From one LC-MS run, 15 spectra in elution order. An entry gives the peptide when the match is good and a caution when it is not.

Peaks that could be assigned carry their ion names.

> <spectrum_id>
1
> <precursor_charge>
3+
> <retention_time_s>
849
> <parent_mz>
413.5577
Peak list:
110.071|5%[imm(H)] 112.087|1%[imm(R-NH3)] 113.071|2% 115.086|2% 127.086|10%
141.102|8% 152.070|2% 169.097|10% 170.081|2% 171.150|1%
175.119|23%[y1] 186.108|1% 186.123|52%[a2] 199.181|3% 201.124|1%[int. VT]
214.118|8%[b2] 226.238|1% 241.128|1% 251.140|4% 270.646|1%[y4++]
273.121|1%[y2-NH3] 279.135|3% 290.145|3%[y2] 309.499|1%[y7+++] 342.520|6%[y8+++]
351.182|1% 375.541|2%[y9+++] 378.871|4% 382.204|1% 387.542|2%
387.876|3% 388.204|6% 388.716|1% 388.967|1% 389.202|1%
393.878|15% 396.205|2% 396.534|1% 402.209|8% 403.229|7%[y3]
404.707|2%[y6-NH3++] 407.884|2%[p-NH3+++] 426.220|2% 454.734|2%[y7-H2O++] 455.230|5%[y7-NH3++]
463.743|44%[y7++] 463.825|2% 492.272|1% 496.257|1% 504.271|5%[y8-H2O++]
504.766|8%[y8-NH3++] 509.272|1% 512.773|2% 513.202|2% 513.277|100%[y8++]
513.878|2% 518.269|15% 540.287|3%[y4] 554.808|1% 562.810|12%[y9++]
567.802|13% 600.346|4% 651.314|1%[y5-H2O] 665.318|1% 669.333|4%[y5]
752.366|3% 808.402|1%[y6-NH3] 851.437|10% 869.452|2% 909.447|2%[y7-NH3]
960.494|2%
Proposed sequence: NVVTREHLDR
Assignment confidence: near certain, 99%

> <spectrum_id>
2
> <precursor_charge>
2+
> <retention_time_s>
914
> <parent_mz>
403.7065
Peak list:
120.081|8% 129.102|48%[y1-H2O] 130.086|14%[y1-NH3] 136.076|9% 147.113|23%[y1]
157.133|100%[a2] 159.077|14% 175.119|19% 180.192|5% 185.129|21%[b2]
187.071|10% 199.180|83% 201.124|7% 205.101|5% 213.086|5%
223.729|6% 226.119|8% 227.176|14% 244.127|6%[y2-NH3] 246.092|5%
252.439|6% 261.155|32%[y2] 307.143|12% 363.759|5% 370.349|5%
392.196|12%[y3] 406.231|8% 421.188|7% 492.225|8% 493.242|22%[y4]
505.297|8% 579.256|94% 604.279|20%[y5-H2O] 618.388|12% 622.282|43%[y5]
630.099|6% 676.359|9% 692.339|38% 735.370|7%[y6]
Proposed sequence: ALETMNK
Assignment confidence: near certain, 99%

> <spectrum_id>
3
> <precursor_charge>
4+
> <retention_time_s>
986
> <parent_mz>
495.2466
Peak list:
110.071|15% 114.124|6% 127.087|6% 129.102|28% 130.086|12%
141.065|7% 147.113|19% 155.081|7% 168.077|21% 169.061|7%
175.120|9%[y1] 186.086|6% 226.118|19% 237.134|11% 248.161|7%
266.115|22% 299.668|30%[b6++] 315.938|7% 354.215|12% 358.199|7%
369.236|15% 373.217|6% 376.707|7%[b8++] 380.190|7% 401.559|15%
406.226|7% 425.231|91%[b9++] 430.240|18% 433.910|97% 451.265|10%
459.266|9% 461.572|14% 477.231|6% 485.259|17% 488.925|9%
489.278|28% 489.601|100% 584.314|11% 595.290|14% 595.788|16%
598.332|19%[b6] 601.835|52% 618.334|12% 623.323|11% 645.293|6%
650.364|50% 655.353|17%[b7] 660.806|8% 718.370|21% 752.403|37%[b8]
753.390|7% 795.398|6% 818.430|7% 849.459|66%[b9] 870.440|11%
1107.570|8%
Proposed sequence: VRPASSGPPGC[Carbamidomethyl]PGDARPSGR
Assignment confidence: toss-up, 50%
Close rivals: TRGC[Carbamidomethyl]NGLSYSLEYTKTK (long shot, 5%); another sequence or form (toss-up, 45%)
More than one peptide fits the precursor and some of the fragments.

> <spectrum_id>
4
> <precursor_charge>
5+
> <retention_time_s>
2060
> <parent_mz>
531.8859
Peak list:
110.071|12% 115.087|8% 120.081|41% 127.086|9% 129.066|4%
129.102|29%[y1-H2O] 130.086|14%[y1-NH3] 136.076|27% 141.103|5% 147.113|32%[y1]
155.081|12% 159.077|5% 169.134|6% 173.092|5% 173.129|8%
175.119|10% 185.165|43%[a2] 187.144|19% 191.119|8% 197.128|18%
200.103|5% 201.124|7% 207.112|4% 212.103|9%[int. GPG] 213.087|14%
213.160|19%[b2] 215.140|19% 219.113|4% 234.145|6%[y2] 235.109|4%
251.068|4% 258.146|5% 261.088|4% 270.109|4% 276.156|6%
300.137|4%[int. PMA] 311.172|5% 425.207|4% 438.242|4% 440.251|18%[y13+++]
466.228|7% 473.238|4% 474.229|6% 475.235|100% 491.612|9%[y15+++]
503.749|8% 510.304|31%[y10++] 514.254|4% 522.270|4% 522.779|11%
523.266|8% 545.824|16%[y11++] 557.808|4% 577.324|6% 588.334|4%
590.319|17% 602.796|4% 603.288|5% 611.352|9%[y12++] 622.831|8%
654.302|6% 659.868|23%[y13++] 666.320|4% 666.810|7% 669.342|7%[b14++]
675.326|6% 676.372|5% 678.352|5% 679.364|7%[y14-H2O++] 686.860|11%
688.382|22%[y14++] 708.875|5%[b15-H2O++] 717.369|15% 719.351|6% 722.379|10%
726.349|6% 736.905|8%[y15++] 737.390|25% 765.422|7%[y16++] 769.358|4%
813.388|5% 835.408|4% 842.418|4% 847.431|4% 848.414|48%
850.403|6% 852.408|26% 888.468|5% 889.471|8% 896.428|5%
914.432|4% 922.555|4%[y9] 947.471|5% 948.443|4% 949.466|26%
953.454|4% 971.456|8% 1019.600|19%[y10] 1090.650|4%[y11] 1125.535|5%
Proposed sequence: IVAERPGTNSTGPGPMAPPRAPGPLSK
Assignment confidence: very likely, 90%

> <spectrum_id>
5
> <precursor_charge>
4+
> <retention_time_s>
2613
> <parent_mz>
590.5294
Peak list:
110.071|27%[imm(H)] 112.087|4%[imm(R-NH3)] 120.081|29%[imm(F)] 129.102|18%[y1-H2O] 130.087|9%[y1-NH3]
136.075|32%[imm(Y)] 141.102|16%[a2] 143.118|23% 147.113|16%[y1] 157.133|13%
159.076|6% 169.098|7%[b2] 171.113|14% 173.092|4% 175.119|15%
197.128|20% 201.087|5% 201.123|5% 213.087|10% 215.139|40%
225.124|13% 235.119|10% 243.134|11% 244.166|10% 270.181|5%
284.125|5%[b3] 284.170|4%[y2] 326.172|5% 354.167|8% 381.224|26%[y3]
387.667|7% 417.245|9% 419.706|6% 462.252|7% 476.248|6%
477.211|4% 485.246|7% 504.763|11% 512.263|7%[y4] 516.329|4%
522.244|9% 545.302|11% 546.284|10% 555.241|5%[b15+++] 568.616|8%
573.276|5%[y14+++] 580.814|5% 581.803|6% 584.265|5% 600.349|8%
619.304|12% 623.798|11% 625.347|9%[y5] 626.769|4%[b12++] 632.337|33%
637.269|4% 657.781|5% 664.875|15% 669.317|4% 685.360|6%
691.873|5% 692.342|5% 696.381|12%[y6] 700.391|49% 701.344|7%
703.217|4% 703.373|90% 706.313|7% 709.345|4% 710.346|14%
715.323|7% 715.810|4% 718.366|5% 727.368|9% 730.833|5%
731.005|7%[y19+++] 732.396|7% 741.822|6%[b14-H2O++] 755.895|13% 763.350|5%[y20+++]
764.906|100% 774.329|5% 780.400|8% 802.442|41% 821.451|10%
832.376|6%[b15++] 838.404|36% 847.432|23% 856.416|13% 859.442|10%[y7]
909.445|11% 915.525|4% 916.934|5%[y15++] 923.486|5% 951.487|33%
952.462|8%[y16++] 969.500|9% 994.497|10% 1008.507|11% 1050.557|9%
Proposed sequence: APDATADMGRHEFTYALMPHK
Assignment confidence: near certain, 99%
Likely co-fragmented peptide: ELEAERQIVASQLER (3+), giving y1 at 175.119; b2 at 243.134; y3 at 417.245; y4 at 545.302; y5 at 632.337; y6 at 703.373; y7 at 802.442; b7 at 856.416; y8 at 915.525; b8 at 969.500

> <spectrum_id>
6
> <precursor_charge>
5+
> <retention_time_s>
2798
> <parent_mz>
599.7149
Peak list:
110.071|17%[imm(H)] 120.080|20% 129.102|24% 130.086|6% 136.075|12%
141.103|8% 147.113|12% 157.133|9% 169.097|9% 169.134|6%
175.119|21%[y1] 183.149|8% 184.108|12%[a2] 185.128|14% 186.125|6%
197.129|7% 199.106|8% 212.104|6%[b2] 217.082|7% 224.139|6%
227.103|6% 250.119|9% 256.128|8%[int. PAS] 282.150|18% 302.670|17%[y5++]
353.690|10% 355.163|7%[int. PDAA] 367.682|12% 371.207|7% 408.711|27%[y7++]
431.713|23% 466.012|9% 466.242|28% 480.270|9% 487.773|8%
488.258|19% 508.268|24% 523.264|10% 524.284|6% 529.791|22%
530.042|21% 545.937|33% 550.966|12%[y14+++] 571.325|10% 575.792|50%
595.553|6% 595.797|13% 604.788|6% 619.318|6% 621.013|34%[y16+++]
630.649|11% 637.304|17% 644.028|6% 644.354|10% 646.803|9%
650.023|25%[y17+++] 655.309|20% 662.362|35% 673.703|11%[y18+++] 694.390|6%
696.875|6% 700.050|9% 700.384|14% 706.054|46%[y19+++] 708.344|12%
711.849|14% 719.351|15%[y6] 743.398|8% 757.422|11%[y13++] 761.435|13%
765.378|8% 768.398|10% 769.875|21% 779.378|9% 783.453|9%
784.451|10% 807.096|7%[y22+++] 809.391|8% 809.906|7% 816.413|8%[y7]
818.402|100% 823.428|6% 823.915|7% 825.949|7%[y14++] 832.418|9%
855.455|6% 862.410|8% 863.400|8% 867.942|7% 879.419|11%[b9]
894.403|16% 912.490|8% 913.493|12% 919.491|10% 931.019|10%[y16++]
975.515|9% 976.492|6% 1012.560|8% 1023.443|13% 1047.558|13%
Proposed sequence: NPPGPISSEPASPLHTIVIRDPDAAMRR
Assignment confidence: very likely, 90%

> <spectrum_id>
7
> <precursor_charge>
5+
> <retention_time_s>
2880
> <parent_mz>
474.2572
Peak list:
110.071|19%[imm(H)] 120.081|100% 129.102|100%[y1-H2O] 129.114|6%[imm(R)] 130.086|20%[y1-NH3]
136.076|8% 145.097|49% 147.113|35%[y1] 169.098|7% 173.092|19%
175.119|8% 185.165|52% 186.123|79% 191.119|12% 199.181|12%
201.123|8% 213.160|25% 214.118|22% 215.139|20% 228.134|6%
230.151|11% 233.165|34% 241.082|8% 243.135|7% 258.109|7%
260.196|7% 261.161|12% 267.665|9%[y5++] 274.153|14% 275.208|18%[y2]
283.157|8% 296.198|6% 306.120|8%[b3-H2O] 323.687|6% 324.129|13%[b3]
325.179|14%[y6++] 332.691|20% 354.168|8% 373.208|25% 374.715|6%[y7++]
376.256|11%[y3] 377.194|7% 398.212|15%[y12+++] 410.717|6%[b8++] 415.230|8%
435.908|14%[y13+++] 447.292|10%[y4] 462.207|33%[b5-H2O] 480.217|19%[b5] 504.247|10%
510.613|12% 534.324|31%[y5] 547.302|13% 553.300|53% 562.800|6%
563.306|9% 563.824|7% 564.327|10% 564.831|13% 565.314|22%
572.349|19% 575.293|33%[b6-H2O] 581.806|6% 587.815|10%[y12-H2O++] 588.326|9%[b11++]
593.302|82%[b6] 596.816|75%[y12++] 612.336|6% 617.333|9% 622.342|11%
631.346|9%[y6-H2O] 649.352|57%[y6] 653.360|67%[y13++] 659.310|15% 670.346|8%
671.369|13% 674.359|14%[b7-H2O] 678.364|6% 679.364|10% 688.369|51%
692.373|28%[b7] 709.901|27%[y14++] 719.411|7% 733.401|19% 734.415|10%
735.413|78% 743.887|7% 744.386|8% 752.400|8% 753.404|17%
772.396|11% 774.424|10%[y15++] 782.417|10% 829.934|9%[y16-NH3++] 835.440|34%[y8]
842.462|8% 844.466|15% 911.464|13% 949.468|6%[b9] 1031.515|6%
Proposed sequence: EGHVGLVQELLGRGSSVDSATKK
Assignment confidence: near certain, 99%
Likely co-fragmented peptide: IFALMPEK (2+), giving b2 at 261.161; y3 at 373.208; y4 at 504.247; y5 at 617.333; y6 at 688.369

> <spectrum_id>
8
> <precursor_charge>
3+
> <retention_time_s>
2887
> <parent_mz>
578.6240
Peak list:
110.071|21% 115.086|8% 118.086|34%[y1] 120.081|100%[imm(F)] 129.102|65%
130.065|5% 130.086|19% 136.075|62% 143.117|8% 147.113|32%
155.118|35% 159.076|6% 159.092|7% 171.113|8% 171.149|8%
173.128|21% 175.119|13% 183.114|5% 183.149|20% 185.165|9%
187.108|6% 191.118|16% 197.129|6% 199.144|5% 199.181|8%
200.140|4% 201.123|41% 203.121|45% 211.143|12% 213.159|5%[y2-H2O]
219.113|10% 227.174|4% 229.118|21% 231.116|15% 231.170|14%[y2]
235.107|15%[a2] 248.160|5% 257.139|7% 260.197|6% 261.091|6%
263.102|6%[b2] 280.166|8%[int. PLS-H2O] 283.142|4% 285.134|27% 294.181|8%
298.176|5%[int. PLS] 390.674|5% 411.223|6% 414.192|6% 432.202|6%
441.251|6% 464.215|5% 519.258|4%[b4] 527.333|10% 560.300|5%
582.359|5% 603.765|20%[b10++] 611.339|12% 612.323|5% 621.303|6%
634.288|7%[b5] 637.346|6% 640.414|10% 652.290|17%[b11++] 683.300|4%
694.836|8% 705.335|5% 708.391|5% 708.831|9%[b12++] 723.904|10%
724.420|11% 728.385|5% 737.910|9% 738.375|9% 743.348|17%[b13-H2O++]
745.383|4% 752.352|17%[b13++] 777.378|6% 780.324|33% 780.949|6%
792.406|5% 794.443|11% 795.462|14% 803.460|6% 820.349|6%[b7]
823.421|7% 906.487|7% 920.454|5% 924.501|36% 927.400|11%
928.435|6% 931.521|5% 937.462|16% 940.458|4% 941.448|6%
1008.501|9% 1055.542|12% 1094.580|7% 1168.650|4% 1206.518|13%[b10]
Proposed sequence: DFKQDGEKEEPLSIV
Assignment confidence: near certain, 99%
Likely co-fragmented peptide: VMEALSLYTK (2+), giving y1 at 147.113; b2 at 231.116; y2 at 248.160; y3 at 411.223; y5 at 611.339; y6 at 724.420; y7 at 795.462; y8 at 924.501; b9 at 1008.501; y9 at 1055.542

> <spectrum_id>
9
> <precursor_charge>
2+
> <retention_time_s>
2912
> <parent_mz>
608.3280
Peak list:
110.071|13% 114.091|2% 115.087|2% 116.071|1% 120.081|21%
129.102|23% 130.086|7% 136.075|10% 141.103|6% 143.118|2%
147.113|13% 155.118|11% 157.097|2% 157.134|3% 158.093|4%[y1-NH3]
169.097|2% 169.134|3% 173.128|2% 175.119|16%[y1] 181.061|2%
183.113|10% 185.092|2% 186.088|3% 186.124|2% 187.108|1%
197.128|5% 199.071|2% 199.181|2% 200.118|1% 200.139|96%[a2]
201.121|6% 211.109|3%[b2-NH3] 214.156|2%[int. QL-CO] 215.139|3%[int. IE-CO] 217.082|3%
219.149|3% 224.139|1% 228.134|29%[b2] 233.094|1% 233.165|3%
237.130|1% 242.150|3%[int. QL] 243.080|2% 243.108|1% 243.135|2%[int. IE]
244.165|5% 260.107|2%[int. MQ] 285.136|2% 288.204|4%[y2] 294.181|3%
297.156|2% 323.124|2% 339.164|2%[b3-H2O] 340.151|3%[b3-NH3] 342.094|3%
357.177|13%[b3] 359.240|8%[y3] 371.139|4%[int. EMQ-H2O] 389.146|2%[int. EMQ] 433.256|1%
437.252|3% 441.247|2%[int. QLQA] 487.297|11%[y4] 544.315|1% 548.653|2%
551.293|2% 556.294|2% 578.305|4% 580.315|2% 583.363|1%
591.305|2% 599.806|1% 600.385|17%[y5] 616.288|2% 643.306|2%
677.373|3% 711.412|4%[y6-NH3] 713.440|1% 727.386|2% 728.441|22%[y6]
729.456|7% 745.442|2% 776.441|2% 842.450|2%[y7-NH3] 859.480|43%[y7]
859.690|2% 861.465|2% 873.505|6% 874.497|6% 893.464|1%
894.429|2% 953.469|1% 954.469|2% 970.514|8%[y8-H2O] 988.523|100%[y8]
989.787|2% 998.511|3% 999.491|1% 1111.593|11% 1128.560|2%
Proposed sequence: NIEMQLQAIR
Assignment confidence: near certain, 99%

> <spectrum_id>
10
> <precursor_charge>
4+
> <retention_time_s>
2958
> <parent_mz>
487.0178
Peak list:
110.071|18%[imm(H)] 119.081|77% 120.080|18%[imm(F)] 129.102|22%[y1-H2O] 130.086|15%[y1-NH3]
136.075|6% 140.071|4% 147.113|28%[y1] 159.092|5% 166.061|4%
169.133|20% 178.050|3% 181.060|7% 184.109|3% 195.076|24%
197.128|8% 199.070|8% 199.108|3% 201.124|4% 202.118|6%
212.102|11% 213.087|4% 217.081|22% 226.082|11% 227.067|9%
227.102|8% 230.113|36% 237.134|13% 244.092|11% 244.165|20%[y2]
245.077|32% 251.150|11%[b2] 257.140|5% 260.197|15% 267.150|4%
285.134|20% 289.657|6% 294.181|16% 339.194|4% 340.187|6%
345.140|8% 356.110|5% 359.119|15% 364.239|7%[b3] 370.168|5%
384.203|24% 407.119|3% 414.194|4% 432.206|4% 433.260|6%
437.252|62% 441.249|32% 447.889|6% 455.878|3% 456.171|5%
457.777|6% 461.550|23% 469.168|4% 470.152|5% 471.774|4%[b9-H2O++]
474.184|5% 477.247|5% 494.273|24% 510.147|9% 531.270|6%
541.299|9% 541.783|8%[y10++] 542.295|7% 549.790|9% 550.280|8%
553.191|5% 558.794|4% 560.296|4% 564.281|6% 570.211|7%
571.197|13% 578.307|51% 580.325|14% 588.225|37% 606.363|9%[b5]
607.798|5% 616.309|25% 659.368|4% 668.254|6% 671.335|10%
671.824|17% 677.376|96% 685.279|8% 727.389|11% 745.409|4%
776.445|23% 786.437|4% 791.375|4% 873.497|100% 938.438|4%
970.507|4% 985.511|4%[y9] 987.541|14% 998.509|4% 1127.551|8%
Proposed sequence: LHIIEVGTPPTGNQPFPK
Assignment confidence: very likely, 90%

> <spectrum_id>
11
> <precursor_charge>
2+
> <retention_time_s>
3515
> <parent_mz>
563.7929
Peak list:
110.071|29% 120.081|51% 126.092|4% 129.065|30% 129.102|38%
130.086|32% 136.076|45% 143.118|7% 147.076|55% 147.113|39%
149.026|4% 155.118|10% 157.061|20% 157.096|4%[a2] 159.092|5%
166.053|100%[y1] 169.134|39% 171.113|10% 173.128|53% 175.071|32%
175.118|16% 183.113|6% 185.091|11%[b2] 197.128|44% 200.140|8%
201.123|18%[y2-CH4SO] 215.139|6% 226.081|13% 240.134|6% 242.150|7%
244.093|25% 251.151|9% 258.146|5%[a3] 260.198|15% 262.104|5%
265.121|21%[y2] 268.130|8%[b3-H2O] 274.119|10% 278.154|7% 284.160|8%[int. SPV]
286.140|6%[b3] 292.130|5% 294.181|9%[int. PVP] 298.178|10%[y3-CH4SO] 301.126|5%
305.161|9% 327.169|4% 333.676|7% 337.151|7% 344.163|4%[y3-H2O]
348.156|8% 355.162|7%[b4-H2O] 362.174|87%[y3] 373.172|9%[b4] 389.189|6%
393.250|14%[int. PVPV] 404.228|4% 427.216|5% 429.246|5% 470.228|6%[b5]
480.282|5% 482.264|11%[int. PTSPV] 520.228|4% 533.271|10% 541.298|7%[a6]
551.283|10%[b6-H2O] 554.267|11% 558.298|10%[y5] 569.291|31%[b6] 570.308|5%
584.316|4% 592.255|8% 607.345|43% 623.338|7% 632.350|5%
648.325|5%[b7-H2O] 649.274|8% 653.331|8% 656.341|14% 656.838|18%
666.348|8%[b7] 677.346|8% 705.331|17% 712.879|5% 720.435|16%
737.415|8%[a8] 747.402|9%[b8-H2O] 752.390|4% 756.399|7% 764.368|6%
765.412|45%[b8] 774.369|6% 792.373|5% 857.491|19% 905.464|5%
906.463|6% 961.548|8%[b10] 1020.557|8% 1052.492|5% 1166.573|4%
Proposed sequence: SPTSPVPVPVM[Oxidation]
Assignment confidence: near certain, 99%

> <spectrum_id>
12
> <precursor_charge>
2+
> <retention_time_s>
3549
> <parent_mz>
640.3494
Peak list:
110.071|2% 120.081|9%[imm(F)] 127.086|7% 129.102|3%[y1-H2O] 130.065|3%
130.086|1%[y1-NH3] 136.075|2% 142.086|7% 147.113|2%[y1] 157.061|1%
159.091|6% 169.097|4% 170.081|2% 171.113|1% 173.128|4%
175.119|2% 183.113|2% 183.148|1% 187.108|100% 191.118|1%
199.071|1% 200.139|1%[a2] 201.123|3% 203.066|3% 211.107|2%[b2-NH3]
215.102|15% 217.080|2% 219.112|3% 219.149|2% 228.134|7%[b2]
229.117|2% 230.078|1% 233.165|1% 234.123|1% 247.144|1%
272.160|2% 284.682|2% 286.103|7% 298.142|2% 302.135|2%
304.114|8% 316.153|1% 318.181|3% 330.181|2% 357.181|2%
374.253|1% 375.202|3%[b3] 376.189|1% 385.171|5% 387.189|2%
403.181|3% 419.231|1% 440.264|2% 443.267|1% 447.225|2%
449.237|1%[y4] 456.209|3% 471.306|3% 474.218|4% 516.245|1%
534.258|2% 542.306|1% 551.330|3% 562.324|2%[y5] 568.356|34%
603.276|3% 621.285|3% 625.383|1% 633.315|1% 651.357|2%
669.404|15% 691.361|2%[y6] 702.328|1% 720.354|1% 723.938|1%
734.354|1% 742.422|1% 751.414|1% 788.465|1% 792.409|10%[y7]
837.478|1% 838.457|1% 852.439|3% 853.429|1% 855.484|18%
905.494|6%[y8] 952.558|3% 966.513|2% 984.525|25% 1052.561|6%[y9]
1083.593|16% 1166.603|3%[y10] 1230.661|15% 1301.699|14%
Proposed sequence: INFLTELNSTK
Assignment confidence: very likely, 90%

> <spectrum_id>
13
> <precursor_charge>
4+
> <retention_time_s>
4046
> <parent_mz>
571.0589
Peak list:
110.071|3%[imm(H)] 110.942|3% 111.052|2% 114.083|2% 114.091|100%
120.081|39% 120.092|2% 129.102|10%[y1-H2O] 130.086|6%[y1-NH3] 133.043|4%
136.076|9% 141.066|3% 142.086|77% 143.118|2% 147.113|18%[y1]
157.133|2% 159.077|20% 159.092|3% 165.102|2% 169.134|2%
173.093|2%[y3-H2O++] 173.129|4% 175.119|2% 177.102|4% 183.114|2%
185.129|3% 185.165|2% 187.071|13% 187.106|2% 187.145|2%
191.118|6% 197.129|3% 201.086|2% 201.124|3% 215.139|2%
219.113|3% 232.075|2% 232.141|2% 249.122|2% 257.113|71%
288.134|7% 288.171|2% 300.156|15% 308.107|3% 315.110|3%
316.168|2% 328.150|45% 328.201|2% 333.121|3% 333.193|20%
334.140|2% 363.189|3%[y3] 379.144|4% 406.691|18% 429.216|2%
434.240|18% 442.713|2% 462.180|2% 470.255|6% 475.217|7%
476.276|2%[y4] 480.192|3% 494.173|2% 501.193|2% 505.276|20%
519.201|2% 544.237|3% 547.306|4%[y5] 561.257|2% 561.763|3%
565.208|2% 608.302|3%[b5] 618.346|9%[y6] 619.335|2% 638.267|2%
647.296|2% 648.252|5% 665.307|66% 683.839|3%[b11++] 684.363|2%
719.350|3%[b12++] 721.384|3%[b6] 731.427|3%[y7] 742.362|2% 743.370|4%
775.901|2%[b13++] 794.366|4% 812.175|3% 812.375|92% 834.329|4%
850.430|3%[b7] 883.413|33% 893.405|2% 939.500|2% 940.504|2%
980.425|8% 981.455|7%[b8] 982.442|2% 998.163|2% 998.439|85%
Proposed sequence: HLEEVLEMKQEALLAAISEK
Assignment confidence: very likely, 90%

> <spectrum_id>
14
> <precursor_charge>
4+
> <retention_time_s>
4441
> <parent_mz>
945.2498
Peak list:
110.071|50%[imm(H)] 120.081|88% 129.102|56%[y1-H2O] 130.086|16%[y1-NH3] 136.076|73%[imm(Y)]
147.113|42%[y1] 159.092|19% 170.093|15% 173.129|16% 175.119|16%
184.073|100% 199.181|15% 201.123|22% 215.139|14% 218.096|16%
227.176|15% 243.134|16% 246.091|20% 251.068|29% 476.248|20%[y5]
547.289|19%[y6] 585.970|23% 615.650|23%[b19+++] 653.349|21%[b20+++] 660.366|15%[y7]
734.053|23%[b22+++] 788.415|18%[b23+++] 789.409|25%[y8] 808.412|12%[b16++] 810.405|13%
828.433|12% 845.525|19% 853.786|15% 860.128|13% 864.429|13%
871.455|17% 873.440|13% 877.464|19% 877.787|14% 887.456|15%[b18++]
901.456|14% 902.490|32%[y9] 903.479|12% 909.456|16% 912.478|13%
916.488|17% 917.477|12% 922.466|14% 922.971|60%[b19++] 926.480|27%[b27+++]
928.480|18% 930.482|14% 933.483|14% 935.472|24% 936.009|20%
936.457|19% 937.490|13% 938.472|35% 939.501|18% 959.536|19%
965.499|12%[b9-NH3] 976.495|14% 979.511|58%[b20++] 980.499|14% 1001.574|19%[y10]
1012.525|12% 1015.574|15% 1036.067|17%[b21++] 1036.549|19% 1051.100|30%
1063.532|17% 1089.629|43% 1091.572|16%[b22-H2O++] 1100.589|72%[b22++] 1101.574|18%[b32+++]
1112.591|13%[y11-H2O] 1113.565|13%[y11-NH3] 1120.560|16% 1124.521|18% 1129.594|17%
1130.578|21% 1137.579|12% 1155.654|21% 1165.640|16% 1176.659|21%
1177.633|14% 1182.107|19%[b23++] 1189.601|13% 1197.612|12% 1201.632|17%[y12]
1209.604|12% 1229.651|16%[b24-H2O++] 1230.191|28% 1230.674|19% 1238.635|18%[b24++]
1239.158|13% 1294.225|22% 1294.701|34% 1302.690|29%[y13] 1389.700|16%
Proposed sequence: SRTTSHGRVGATAAVYSAAILEYLTAEVLELAGNASK
Assignment confidence: very likely, 90%

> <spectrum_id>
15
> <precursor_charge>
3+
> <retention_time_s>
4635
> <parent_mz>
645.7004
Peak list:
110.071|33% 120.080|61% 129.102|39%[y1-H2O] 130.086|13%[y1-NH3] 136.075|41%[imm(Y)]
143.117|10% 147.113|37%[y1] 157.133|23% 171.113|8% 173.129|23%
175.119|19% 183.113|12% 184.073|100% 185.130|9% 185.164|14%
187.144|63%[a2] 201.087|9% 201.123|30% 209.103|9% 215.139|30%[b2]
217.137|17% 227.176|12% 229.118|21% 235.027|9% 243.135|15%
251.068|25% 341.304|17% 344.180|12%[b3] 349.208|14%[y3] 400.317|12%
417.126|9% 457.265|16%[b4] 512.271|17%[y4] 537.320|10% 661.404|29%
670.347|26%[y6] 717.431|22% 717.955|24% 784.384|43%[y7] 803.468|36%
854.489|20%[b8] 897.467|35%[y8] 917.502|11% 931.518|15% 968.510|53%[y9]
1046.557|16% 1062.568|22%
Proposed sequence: TLELLVNAIAINSAYTTK
Assignment confidence: near certain, 99%

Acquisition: Species listed for the study: Homo sapiens and Mus musculus. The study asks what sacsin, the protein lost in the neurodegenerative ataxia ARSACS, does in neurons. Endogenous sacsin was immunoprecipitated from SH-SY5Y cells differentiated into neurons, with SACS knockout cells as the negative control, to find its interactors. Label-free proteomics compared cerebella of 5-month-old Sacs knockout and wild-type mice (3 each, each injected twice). Protein digestion was performed with trypsin. Fragmentation | HCD.